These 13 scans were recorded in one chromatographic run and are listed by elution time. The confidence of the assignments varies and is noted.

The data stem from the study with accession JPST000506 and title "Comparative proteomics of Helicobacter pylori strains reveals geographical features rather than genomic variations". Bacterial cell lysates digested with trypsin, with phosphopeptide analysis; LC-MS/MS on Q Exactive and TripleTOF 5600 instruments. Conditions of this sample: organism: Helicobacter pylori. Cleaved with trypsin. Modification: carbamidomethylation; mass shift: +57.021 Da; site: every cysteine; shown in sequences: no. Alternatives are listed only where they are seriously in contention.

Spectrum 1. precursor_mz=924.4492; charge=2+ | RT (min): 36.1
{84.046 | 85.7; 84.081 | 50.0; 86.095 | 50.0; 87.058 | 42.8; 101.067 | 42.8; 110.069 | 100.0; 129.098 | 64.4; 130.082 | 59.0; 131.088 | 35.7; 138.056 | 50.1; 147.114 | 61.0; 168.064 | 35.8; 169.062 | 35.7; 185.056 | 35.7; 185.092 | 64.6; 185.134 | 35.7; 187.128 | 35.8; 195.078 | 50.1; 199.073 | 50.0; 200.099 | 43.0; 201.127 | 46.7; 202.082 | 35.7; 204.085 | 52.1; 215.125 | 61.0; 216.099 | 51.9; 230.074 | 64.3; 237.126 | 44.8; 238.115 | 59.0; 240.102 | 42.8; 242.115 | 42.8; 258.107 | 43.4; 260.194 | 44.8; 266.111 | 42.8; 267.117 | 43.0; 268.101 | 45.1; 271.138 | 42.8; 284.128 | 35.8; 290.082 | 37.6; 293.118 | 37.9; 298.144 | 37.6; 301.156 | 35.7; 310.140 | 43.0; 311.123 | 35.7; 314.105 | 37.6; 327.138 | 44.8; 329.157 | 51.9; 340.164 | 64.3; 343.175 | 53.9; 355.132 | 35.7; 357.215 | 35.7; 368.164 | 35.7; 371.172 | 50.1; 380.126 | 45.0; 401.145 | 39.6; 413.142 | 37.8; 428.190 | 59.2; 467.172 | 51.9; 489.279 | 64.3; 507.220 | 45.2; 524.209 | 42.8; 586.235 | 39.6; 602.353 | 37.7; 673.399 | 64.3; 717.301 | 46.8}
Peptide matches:
1. [Gln->pyro-Glu]-QTASNTDSSTAQAIDNLK, fairly high
Theoretical neutral mass: 1846.8545 Da
Measured neutral mass: 1846.884 Da
Annotation:
147.114: y1
260.194: y2
489.279: y4
602.353: y5
673.399: y6
284.128: b3
371.172: b4
586.235: b6
130.082: y1-NH3
357.215: y3-NH3
195.078: b2-H2O
266.111: b3-H2O
467.172: b5-H2O
84.046: a1
185.092: a2
271.138: int(AQA)
301.156: int(TAQ)
84.081: imm. K-NH3
86.095: imm. L/I
87.058: imm. N

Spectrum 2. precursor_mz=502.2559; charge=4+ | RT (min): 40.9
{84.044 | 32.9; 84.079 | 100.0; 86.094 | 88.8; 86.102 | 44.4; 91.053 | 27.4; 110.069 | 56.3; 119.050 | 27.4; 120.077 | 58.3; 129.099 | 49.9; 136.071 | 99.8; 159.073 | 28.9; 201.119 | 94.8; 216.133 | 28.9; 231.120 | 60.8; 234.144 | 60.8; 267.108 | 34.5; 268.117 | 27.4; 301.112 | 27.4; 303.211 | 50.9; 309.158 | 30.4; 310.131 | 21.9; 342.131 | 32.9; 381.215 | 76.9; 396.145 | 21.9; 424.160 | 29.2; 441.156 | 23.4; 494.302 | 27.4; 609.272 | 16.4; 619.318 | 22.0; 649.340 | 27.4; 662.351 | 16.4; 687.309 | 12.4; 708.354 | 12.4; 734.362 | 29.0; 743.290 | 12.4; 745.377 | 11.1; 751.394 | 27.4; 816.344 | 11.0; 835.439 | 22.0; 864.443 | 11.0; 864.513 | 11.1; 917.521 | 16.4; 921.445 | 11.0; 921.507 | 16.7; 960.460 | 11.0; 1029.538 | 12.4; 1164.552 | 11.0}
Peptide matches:
1. KHEELNLGQDYNAIFSK, fairly high
Theoretical neutral mass: 2004.9905 Da
Measured neutral mass: 2004.994 Da
Annotation:
234.144: y2
381.215: y3
494.302: y4
751.394: b6
864.443: b7
921.507: b8
1164.552: b10
216.133: y2-H2O
662.351: y6-NH3
619.318: b5-H2O
734.362: b6-NH3
921.445: b16-H2O²⁺
301.112: int(GQD)
84.044: imm. E-H2O
84.079: imm. K-NH3
86.094: imm. L/I
110.069: imm. H

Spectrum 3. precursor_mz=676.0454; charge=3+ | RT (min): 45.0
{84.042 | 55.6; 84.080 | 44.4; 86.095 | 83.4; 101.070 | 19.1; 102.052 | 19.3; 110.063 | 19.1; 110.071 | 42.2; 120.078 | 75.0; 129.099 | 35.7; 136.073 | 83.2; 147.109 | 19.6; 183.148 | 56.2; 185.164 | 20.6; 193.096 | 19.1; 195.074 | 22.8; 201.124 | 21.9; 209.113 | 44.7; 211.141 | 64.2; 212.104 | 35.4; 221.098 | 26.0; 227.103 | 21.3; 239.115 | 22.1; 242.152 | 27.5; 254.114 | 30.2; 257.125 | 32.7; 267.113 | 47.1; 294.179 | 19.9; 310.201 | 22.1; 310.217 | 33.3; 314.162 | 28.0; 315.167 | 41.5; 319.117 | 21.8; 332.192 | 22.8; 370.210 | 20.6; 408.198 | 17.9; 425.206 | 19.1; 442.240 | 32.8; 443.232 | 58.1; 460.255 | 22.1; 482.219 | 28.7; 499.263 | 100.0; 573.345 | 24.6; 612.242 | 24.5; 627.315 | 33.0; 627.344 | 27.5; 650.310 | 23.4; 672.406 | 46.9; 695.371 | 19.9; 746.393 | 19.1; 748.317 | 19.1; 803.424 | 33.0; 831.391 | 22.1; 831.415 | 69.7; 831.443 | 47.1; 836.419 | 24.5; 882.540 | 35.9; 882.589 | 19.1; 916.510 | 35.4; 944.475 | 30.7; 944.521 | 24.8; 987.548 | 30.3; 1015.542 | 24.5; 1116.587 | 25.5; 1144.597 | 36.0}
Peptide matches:
1. NRLDQFGLAEPIVIQQGK, high
Theoretical neutral mass: 2025.1007 Da
Measured neutral mass: 2025.114 Da
Annotation:
147.109: y1
332.192: y3
460.255: y4
573.345: y5
672.406: y6
882.540: y8
499.263: b4
627.315: b5
314.162: b5²⁺
831.415: b7
944.475: b8
1015.542: b9
1144.597: b10
129.099: y1-H2O
315.167: y3-NH3
442.240: y4-H2O
443.232: y4-NH3
482.219: b4-NH3
803.424: a7
916.510: a8
987.548: a9
1116.587: a10
242.152: int(GLA)
310.217: int(PIV)
370.210: int(IQQ)
84.042: imm. E-H2O
84.080: imm. K-NH3
86.095: imm. L/I
101.070: imm. Q
102.052: imm. E
120.078: imm. F

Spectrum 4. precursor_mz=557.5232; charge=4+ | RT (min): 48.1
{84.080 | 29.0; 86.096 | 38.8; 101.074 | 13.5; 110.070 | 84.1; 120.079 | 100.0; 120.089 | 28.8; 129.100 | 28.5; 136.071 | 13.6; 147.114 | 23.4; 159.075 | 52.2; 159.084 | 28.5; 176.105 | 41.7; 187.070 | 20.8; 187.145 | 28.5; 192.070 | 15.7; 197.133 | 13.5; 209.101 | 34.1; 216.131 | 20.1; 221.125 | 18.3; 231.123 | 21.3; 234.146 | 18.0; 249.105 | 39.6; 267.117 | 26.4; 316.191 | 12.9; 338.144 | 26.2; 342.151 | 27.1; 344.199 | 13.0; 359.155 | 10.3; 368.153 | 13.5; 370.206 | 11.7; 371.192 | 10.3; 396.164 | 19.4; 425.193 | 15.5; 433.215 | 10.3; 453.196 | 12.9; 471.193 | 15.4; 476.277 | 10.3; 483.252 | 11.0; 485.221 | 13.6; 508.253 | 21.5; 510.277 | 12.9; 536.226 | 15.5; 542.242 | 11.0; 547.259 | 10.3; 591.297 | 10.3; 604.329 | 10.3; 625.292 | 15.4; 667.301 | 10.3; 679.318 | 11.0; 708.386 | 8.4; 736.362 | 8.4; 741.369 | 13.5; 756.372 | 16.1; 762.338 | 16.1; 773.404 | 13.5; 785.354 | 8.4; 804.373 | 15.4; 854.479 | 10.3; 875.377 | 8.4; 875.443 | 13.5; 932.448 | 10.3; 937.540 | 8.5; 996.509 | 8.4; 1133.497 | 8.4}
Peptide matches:
1. DAFTIAHEFGHM[Oxidation]IHQELSK, fairly high
Theoretical neutral mass: 2226.0528 Da
Measured neutral mass: 2226.064 Da
Annotation:
147.114: y1
234.146: y2
476.277: y4
604.329: y5
741.369: y6
371.192: y6²⁺
854.479: y7
736.362: y12²⁺
187.070: b2
756.372: b7
129.100: y1-H2O
216.131: y2-H2O
932.448: b16-NH3²⁺
159.075: a2
338.144: int(AHE)
485.221: int(AHEF)
508.253: int(IHQE)
84.080: imm. K-NH3
86.096: imm. L/I
101.074: imm. Q
110.070: imm. H
120.079: imm. F

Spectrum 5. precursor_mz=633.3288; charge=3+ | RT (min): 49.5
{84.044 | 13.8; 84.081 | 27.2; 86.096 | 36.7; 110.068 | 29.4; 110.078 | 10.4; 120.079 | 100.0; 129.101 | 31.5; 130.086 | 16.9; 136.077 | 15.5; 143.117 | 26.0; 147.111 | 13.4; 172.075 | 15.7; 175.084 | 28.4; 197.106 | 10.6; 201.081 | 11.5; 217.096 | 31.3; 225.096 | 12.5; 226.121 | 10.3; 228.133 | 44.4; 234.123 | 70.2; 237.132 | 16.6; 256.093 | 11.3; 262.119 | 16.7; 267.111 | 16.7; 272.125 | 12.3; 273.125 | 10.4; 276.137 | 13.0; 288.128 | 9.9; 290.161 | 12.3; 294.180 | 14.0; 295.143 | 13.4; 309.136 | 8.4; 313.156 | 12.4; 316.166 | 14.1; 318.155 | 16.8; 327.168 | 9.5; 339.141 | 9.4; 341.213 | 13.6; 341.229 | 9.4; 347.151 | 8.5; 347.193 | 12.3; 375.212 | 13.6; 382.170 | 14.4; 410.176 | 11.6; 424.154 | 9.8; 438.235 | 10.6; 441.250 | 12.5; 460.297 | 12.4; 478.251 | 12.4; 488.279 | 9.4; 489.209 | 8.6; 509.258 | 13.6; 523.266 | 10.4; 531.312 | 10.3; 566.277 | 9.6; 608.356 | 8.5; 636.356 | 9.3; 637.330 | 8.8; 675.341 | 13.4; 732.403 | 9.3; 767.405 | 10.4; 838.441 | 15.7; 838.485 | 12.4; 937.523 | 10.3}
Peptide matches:
1. NFILANSHVAGVSM[Oxidation]FFK, low
2. NFILSNSHVAGVSMFFK, very low
More than one sequence is compatible with the scan.
Measured neutral mass: 1896.965 Da
Annotation (first sequence):
147.111: y1
294.180: y2
441.250: y3
675.341: y5
262.119: b2
375.212: b3
488.279: b4
129.101: y1-H2O
130.086: y1-NH3
767.405: y7-CH4SO
838.441: y8-CH4SO
937.523: y9-CH4SO
234.123: a2
460.297: a4
228.133: int(VAG)
339.141: int(NSH)
410.176: int(ANSH)
84.081: imm. K-NH3
86.096: imm. L/I
110.068: imm. H
120.079: imm. F

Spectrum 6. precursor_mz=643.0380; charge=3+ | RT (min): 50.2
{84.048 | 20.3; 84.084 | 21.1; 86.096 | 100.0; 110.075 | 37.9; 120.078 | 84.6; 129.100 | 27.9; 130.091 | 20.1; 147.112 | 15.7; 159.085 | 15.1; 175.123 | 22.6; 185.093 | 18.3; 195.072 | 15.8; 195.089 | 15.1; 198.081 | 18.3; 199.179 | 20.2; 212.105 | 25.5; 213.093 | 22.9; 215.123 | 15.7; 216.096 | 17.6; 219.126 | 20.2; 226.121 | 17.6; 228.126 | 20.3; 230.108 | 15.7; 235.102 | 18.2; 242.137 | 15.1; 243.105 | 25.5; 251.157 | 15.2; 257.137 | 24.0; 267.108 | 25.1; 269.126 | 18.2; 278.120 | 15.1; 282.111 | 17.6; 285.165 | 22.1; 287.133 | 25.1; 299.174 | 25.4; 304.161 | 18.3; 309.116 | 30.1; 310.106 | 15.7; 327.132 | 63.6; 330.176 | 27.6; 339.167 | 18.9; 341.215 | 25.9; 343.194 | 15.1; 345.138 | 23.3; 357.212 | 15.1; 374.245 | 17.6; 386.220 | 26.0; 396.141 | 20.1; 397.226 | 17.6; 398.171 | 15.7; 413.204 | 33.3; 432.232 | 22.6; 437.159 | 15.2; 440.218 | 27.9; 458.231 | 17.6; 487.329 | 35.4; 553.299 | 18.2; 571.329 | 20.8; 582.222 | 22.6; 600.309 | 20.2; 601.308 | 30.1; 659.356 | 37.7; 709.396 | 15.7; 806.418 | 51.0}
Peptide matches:
1. QTDLIVGVSQTNAIINIK, fairly high
Theoretical neutral mass: 1926.0786 Da
Measured neutral mass: 1926.092 Da
Annotation:
147.112: y1
374.245: y3
487.329: y4
230.108: b2
345.138: b3
458.231: b4
571.329: b5
129.100: y1-H2O
130.091: y1-NH3
357.212: y3-NH3
212.105: b2-H2O
213.093: b2-NH3
327.132: b3-H2O
440.218: b4-H2O
553.299: b5-H2O
709.396: b7-H2O
269.126: int(TNA-H2O)
287.133: int(TNA)
299.174: int(NAI)
84.084: imm. K-NH3
86.096: imm. L/I

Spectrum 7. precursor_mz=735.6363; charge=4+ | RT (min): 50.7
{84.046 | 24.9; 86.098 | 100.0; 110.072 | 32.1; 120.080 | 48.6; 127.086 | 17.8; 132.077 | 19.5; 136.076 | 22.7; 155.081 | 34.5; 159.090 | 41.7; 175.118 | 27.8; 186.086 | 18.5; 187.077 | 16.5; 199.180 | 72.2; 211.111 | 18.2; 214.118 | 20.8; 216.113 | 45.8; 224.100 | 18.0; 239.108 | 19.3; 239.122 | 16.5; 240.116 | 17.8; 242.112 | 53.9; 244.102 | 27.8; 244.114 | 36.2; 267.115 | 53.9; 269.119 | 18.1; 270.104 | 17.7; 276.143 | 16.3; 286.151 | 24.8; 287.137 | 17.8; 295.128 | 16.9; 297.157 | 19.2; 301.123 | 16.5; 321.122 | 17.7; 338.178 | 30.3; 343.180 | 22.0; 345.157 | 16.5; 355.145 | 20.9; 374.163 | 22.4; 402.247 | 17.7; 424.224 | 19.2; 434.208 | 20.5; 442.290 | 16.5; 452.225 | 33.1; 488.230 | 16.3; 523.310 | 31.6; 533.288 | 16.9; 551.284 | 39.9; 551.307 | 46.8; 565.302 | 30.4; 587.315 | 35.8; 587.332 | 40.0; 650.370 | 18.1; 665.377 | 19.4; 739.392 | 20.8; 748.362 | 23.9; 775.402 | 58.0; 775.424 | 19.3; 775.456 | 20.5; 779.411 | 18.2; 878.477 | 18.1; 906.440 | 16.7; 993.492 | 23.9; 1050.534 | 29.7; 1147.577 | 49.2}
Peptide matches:
1. LIGWVGGVTHVIDTGSVTPGSMSTGQVQR, fairly high
Theoretical neutral mass: 2938.4971 Da
Measured neutral mass: 2938.516 Da
Annotation:
175.118: y1
402.247: y3
587.332: y5
775.402: y7
906.440: y8
993.492: y9
1050.534: y10
1147.577: y11
286.151: y2-NH3
488.230: y9-H2O²⁺
665.377: b7-H2O
551.307: b11-H2O²⁺
199.180: a2
214.118: int(VGG)
224.100: int(PGS-H2O)
242.112: int(PGS)
287.137: int(TGQ)
343.180: int(GWV)
84.046: imm. Q-NH3
86.098: imm. L/I
110.072: imm. H
159.090: imm. W

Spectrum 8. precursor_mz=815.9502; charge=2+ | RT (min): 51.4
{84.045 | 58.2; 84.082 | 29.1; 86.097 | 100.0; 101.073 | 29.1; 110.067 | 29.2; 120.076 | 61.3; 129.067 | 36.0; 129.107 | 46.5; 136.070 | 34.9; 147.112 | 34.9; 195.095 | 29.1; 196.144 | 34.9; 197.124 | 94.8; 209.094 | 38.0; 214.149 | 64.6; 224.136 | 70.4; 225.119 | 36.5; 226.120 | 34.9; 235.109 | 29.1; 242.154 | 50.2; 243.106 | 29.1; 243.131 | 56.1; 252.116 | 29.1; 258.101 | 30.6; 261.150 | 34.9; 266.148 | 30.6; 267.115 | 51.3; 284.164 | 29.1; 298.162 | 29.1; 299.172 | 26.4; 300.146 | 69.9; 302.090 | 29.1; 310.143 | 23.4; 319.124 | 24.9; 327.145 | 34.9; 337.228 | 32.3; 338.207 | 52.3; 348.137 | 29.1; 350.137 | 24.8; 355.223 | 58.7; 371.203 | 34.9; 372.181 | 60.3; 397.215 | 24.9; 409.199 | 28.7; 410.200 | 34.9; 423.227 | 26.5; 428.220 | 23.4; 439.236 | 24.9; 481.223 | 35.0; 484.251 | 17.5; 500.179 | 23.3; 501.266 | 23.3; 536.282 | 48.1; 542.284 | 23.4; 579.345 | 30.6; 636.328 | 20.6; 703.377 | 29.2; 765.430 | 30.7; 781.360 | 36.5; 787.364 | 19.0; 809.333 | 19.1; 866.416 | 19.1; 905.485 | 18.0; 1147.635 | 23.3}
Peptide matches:
1. QLIELEGLQAFQNK, medium
2. QLLELEGLQAFQNK, very low
Leucine and isoleucine cannot be told apart here.
Measured neutral mass: 1629.886 Da
Annotation (first sequence):
147.112: y1
261.150: y2
536.282: y4
905.485: y8
1147.635: y10
242.154: b2
355.223: b3
371.203: y3-H2O
372.181: y3-NH3
224.136: b2-H2O
225.119: b2-NH3
337.228: b3-H2O
338.207: b3-NH3
579.345: b5-H2O
765.430: b7-H2O
101.073: a1
214.149: a2
299.172: int(GLQ)
428.220: int(EGLQ)
84.045: imm. E-H2O
84.082: imm. K-NH3
86.097: imm. L/I

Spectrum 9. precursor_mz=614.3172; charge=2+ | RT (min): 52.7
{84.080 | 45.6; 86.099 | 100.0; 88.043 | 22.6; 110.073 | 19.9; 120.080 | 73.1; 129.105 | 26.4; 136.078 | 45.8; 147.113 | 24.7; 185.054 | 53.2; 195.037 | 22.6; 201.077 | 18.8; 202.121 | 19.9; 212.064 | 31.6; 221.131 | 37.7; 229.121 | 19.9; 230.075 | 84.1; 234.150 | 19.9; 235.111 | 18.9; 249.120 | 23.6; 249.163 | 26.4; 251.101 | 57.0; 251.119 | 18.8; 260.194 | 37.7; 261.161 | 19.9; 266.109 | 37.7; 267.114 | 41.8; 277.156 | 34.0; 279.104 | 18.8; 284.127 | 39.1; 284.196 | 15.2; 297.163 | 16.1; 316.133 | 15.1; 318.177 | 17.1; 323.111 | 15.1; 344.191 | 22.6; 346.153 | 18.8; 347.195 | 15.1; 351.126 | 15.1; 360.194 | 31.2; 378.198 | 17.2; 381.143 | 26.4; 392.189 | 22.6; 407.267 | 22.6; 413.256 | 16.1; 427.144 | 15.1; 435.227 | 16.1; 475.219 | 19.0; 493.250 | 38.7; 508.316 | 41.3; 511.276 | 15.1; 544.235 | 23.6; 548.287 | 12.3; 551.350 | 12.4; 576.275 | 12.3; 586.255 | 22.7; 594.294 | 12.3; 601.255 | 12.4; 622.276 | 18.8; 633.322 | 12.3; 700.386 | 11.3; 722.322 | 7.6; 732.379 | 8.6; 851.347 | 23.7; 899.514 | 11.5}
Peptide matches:
1. DNVDYLTFLK, high
Theoretical neutral mass: 1226.6183 Da
Measured neutral mass: 1226.620 Da
Annotation:
147.113: y1
260.194: y2
407.267: y3
508.316: y4
899.514: y7
230.075: b2
129.105: y1-H2O
548.287: y9-NH3²⁺
212.064: b2-H2O
427.144: b4-NH3
88.043: a1
392.189: int(DYL)
84.080: imm. K-NH3
86.099: imm. L/I
120.080: imm. F
136.078: imm. Y

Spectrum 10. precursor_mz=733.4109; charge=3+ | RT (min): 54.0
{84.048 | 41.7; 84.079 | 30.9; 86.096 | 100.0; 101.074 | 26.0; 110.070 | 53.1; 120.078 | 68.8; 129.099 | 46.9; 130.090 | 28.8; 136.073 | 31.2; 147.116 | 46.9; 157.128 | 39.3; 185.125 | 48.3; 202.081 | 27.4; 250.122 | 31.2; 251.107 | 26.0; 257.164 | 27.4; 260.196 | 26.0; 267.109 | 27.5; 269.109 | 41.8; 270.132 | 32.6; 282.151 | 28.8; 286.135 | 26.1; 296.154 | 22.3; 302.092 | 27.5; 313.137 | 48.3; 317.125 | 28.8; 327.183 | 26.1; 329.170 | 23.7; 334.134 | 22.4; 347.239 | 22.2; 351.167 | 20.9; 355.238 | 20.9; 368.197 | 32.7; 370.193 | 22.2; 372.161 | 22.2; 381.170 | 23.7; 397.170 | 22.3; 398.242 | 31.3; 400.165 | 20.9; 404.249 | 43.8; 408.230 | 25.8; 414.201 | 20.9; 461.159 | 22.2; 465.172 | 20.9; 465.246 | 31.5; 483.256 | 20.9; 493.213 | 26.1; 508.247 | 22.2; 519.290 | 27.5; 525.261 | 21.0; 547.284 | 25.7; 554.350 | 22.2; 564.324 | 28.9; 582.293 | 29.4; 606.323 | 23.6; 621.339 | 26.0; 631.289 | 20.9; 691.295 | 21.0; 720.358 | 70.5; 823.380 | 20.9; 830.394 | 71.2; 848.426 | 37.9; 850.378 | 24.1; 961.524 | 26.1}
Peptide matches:
1. AILGPGTGLGVSTLIQNSDGSLK, high
Theoretical neutral mass: 2197.1954 Da
Measured neutral mass: 2197.211 Da
Annotation:
147.116: y1
260.196: y2
347.239: y3
404.249: y4
519.290: y5
606.323: y6
720.358: y7
848.426: y8
961.524: y9
185.125: b2
355.238: b4
130.090: y1-NH3
830.394: y8-H2O
157.128: a2
84.048: imm. Q-NH3
84.079: imm. K-NH3
86.096: imm. L/I
101.074: imm. Q

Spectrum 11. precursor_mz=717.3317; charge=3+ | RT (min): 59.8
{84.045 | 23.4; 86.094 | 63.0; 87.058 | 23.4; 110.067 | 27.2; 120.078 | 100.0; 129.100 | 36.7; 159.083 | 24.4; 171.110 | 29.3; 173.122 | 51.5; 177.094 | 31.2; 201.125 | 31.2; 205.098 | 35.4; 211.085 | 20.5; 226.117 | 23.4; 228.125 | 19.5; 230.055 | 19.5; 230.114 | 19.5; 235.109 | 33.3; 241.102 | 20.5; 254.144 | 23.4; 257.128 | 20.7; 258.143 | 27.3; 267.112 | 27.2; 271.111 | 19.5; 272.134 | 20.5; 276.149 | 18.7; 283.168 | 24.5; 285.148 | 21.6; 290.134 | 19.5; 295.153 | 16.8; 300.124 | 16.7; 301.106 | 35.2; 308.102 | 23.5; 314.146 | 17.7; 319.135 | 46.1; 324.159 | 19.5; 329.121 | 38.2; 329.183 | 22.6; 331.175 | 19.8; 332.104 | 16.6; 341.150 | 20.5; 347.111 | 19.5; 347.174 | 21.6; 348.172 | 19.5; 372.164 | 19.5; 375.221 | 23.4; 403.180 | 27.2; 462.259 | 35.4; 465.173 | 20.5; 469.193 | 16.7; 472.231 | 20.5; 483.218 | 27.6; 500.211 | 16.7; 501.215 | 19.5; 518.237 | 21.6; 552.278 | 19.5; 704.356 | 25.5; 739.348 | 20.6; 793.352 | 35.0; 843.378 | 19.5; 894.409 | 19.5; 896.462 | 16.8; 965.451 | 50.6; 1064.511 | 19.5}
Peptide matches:
1. ASCWSFFSLVATGNCSVEK, fairly high
Theoretical neutral mass: 2148.9609 Da
Measured neutral mass: 2148.973 Da
Annotation:
276.149: y2
375.221: y3
462.259: y4
793.352: y7
894.409: y8
965.451: y9
483.218: y9²⁺
1064.511: y10
159.083: b2
129.100: y1-H2O
258.143: y2-H2O
301.106: b3-H2O
230.114: int(ATG)
329.183: int(VATG)
332.104: int(GNC)
84.045: imm. E-H2O
86.094: imm. L/I
87.058: imm. N
120.078: imm. F

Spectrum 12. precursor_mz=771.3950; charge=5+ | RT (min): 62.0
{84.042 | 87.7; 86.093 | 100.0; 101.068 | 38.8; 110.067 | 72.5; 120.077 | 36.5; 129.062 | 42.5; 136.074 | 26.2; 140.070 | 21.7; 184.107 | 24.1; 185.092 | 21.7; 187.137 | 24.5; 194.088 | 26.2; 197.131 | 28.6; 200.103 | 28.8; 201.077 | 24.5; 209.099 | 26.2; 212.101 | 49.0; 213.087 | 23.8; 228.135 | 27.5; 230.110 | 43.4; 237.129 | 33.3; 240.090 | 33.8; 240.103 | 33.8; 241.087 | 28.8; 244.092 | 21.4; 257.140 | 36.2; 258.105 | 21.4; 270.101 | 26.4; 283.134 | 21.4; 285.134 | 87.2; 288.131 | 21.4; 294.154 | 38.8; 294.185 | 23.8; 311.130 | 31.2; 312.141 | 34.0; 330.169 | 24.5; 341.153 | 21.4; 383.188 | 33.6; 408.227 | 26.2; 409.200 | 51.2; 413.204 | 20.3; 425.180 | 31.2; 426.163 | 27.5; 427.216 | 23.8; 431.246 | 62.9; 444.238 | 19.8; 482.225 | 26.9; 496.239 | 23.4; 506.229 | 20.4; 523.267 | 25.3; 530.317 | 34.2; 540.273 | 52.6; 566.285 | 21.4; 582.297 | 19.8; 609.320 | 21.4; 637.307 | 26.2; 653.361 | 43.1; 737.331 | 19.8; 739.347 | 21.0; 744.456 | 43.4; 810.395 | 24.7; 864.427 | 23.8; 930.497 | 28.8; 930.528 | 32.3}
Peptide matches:
1. ETITNLNNSIAHFGTQEQQIQQAENIADTLVHFK, low
Measured neutral mass: 3851.939 Da
Annotation:
294.185: y2
431.246: y3
530.317: y4
744.456: y6
930.497: y8
213.087: b2-H2O
427.216: b4-H2O

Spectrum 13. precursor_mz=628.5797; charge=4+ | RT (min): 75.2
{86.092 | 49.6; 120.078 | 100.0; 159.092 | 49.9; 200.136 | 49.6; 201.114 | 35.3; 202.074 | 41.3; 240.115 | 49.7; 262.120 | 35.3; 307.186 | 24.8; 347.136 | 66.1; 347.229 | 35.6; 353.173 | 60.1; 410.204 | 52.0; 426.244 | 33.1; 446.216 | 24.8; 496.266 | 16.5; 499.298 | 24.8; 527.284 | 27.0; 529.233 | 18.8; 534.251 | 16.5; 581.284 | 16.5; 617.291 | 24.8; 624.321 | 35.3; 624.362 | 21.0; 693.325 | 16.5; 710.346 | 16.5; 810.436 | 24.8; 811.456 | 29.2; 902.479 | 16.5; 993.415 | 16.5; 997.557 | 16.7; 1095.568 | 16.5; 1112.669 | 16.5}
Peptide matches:
1. EQIGVNSFNLVSQVWSVYNSLK, low
Measured neutral mass: 2510.290 Da
Annotation:
347.229: y3
624.321: y5
810.436: y7
1095.568: y9
527.284: b5
353.173: b3-H2O
410.204: b4-H2O
710.346: b7-H2O
120.078: imm. F
159.092: imm. W